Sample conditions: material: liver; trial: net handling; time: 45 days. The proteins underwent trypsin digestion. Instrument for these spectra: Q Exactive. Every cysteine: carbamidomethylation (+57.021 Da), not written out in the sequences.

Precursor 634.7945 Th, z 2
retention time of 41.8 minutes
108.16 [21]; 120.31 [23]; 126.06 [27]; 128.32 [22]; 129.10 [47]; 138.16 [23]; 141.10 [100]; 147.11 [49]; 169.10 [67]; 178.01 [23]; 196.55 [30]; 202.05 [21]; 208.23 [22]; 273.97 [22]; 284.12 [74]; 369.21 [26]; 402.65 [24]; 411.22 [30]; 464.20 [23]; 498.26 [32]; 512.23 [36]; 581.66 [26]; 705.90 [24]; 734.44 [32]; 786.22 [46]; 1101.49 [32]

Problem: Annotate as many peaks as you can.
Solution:
  147.11 y1 +K
  411.22 y3 +YT
  498.26 y4 +S
  169.10 b2 +PA
  284.12 b3 +D
  512.23 b5 +ID
  129.10 y1-H2O
  141.10 a2

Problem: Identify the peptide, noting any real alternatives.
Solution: PADIDCVSYTK (very high, 99%)